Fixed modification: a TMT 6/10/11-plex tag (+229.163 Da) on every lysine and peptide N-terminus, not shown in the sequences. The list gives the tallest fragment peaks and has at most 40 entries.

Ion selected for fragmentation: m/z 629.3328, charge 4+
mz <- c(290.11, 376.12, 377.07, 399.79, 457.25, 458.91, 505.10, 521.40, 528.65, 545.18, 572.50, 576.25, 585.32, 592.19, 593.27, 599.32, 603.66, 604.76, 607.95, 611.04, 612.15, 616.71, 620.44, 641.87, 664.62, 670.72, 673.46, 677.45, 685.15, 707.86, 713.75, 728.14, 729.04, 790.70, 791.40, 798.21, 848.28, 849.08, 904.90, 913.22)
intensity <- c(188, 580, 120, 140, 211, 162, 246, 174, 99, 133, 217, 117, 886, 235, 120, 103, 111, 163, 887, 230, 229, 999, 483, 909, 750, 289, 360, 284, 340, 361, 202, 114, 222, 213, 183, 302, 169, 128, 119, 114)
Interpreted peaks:
  376.12 y1
  505.10 y2
  592.19 y3
  616.71 y9^2+
  673.46 y10^2+
  685.15 b4
  798.21 b5
  913.22 b6
  585.32 b8^2+
  641.87 b9^2+
  677.45 b10^2+
  790.70 b12^2+
  848.28 b13^2+
  904.90 b14^2+
  377.07 y1 isotope
  593.27 y3 isotope
Interpretation: NDPELDQQLANLDLNSEK [very high]
Modifications: only the fixed ones; Calculated mass: 2513.3015 Da; Precursor mass error: +0.2 ppm; Intensity explained: 50%; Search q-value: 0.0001; From protein: ATP-dependent RNA helicase DDX3Y (DDX3Y, O15523); Protein positions: 8-25

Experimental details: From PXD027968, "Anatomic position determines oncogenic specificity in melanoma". Sample: Homo sapiens. The peptides come from proteins digested with trypsin. Mass spectrometer Orbitrap Fusion Lumos, fragmentation CID. Fragment masses are of low resolution, good to about 0.5 m/z.